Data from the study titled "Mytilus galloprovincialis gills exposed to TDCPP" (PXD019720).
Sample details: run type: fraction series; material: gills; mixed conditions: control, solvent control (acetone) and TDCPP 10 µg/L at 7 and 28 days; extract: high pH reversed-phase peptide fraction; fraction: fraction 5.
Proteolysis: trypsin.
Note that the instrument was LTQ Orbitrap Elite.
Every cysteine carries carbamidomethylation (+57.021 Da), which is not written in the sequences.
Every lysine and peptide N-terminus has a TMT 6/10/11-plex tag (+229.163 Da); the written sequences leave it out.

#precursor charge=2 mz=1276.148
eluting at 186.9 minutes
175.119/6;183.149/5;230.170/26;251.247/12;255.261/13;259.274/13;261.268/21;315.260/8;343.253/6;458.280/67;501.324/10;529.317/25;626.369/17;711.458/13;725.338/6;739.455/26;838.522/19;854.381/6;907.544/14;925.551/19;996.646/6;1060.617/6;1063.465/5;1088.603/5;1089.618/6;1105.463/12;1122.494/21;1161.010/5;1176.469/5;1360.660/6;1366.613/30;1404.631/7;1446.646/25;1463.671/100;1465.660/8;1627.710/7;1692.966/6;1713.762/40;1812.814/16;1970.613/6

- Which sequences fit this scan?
  LDAPIVSYPPFPGNECNYLR (prob. 99%)

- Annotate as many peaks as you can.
  175.119 -> y1, 230.170 -> whole tag, 315.260 -> a1, 343.253 -> b1, 458.280 -> b2, 501.324 -> a3, 529.317 -> b3, 626.369 -> b4, 711.458 -> a5, 725.338 -> y5, 739.455 -> b5, 838.522 -> b6, 854.381 -> y6, 907.544 -> b7-H2O, 925.551 -> b7, 1105.463 -> y9-NH3, 1122.494 -> y9, 1366.613 -> y11, 1446.646 -> y12-NH3, 1463.671 -> y12, 1713.762 -> y14